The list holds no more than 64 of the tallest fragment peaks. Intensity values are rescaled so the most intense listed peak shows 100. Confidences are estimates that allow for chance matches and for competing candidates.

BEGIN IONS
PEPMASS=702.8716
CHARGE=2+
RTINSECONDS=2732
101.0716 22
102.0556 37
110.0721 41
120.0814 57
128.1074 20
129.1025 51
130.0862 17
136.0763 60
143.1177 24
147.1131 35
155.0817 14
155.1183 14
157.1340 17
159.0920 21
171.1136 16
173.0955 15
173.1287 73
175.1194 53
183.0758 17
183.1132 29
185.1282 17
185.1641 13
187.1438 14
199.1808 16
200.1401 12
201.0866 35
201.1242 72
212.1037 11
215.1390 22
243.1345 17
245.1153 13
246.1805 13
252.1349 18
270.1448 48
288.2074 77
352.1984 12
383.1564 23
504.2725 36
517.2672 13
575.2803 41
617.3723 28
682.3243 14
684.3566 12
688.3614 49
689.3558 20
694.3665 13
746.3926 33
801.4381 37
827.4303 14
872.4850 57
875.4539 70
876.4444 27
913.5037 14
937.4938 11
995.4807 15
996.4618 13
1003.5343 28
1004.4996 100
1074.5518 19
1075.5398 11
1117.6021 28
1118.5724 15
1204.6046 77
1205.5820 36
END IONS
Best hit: VTSLEEELTDLR
Match probability: 99%
Elemental formula: C59H101N15O24; Calculated monoisotopic mass: 1403.7144 Da; Mass error: +10.1 ppm; Share of listed intensity explained: 39%; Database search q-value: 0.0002; Protein match: FK506-binding protein 15 (FKBP15, Q5T1M5); Protein positions: 722-733; Taxon: Homo sapiens; Neutral mass: 1403.729 Da
Matched peaks:
102.0556: immonium E
173.1287: a2
175.1194: y1
183.1132: b2-H2O
201.1242: b2
270.1448: b3-H2O
288.2074: y2
504.2725: y4
617.3723: y5
746.3926: y6
875.4539: y7
1004.4996: y8
1204.6046: y10

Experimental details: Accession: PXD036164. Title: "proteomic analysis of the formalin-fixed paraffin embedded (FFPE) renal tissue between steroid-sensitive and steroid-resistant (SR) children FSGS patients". Material from Homo sapiens was analysed. The sample: material: kidney biopsy, formalin-fixed paraffin-embedded; clinical group: focal segmental glomerulosclerosis (children). Protease for the digest: trypsin. Instrument = Q Exactive HF; fragmentation = HCD.